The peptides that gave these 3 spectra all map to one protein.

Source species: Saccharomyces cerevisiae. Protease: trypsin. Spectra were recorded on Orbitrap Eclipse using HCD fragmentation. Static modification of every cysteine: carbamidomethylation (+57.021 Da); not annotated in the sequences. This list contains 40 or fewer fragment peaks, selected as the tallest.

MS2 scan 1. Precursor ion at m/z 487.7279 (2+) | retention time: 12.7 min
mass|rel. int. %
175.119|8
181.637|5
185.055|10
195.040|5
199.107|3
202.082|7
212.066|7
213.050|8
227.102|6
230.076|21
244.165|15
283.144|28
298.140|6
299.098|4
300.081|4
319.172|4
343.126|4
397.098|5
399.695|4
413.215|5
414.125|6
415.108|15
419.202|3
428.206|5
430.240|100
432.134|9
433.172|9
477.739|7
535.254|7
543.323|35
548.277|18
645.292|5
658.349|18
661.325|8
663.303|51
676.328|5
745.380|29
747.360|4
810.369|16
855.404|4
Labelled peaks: {"175.119": "y1", "430.240": "y4", "543.323": "y5", "658.349": "y6", "745.380": "y7", "230.076": "b2", "432.134": "b4", "413.215": "y4-NH3", "212.066": "b2-H2O", "213.050": "b2-NH3", "299.098": "b3-H2O", "300.081": "b3-NH3", "414.125": "b4-H2O", "415.108": "b4-NH3", "202.082": "a2"}
Putative IDs:
#1 DNSDIPSAR (confident, 99%)

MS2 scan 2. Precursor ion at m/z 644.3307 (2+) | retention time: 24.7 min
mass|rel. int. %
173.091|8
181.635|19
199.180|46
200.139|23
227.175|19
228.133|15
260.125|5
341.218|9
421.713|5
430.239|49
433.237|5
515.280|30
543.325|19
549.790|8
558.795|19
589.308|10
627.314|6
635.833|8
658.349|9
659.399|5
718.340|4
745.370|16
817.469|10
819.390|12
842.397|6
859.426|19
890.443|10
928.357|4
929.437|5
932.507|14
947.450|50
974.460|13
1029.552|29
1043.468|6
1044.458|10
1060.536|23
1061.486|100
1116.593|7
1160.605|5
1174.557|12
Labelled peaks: {"430.239": "y4", "543.325": "y5", "658.349": "y6", "745.370": "y7", "859.426": "y8", "974.460": "y9", "1061.486": "y10", "1174.557": "y11", "227.175": "b2", "842.397": "y8-NH3", "1043.468": "y10-H2O", "1044.458": "y10-NH3", "199.180": "a2"}
Putative IDs:
#1 ILSDNSDIPSAR (confident, 99%)

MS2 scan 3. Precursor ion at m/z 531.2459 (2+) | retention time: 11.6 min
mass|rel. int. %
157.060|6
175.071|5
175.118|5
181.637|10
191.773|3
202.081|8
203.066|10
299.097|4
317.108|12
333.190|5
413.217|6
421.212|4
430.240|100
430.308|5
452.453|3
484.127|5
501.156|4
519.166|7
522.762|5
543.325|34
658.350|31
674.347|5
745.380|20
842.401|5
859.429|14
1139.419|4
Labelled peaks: {"175.118": "y1", "333.190": "y3", "430.240": "y4", "543.325": "y5", "658.350": "y6", "745.380": "y7", "859.429": "y8", "203.066": "b2", "317.108": "b3", "519.166": "b5", "413.217": "y4-NH3", "842.401": "y8-NH3", "421.212": "y8-H2O^2+", "299.097": "b3-H2O", "501.156": "b5-H2O", "175.071": "a2", "202.081": "internal NS"}
Putative IDs:
#1 SDNSDIPSAR (confident, 99%)

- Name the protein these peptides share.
  Sporulation protein RMD8 (RMD8, P43620).

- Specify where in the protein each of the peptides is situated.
  ILSDNSDIPSAR (90-101), SDNSDIPSAR (92-101), DNSDIPSAR (93-101).

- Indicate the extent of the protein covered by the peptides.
  12 of the 662 residues, or 2%.